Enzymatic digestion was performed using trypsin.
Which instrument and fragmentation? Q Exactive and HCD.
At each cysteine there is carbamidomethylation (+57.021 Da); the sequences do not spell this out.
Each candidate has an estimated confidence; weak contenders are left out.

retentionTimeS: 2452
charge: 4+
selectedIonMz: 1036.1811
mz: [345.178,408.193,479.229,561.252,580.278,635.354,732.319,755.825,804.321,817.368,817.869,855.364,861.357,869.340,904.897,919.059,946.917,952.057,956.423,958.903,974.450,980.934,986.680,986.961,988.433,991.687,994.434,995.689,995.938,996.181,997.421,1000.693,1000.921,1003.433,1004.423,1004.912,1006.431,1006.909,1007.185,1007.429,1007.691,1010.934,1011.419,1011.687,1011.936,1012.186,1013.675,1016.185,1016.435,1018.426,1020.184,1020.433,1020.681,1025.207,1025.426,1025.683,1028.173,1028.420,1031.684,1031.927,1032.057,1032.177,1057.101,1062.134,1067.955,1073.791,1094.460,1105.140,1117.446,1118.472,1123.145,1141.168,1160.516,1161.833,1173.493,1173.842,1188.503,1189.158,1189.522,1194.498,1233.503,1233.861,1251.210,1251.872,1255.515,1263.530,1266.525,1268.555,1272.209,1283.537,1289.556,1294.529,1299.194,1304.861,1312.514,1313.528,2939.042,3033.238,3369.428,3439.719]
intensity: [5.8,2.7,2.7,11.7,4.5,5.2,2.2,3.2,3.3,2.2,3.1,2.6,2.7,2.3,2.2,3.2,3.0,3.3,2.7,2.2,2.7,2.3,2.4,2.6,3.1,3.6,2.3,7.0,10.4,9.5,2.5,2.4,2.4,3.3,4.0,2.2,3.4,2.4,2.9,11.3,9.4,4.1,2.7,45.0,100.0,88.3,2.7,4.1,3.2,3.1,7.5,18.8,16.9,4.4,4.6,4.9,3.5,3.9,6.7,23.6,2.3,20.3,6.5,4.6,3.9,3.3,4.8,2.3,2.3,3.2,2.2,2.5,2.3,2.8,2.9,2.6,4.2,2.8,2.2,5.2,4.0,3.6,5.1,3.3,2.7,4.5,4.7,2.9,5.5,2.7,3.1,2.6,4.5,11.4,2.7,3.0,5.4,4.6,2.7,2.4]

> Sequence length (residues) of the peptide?
37 residues in total.

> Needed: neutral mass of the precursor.
Evaluating 4 × (m/z − 1.00728) gives 4140.695 Da.

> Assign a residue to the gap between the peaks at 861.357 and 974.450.
A gap of 113.093 fits leucine or isoleucine (L/I), residue mass 113.084.

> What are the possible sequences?
TKDTDGNEIGEETKDEQEDTVAEHS(ph)DHEENVTAM(ox)GGK
Chance of being right: 95%
Lower-ranked matches: none found

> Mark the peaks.
408.193: y_4; 479.229: y_5; 580.278: y_6; 804.321: y_14^2; 1004.423: y_18^2; 1312.514: y_23^2; 1094.460: y_29^3; 1194.498: y_32^3; 1266.525: y_34^3; 1304.861: y_35^3; 345.178: b_3; 561.252: b_5; 732.319: b_7; 861.357: b_8; 974.450: b_9; 1160.516: b_11; 1289.556: b_12; 817.368: b_15^2; 1067.955: b_19^2; 1118.472: b_20^2; 1294.529: b_34^3; 1313.528: b_35^3; 855.364: y_16-H3PO4^2; 904.897: y_17-H3PO4^2; 1117.446: y_20-H2O^2; 1263.530: y_23-H3PO4^2; 956.423: b_9-H2O; 1011.687: prec-H3PO4^4; 1020.184: prec-CH4SO^4; 1031.684: prec-H2O^4; 1031.927: prec-NH3^4; 817.869: b_15^2 M+1; 1011.936: prec-H3PO4^4 M+1; 1012.186: prec-H3PO4^4 M+2; 1020.433: prec-CH4SO^4 M+1; 1020.681: prec-CH4SO^4 M+2; 1032.177: prec-NH3^4 M+1

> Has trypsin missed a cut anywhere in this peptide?
Uncut after K2 and K14; total 2.